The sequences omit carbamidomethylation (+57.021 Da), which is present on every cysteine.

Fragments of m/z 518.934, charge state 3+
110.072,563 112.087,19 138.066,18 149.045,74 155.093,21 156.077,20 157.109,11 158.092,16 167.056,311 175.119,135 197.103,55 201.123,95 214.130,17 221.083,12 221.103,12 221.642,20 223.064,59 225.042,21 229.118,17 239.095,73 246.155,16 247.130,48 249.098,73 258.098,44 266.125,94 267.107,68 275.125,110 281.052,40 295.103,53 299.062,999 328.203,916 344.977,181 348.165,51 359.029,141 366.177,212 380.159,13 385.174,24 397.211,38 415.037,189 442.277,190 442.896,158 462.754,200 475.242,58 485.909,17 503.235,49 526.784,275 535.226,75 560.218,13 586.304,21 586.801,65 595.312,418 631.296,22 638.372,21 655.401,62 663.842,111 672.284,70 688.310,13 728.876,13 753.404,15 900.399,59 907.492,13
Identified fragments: 175.119: y_1+ +R | 246.155: y_2+ +A | 442.277: y_4+ +PV | 221.642: y_4++ | 655.401: y_6+ +GR | 328.203: y_6++ | 462.754: y_9++ +GPD | 526.784: y_10++ +Q | 595.312: y_11++ +H | 397.211: y_11+++ | 663.842: y_12++ +H | 442.896: y_12+++ | 485.909: y_13+++ +E | 229.118: b_2+ +VE | 366.177: b_3+ +H | 503.235: b_4+ +H | 631.296: b_5+ +Q | 688.310: b_6+ +G | 900.399: b_8+ +PD | 157.109: y_1-H2O+ | 158.092: y_1-NH3+ | 638.372: y_6-NH3+ | 753.404: y_7-NH3+ | 586.304: y_11-H2O++ | 586.801: y_11-NH3++ | 348.165: b_3-H2O+ | 201.123: a_2+ | 475.242: a_4+ | 214.130: GR internal | 247.130: HH-CO internal | 249.098: EH-H2O internal | 266.125: HQ internal | 267.107: EH internal | 275.125: HH internal | 110.072: Imm-H | 112.087: Imm-R-NH3
Interpretation: VEHHQGPDGRPVAR - near certain
Mods: none
Molecular formula: C65H103N25O20
Theoretical neutral mass: 1553.7811 Da
Intensity explained: 63%
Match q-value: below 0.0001

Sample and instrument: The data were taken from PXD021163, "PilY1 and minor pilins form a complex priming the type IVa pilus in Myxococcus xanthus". This sample is of Myxococcus xanthus DK 1622 origin. The enzyme used for digestion was trypsin. Source instrument: Q Exactive.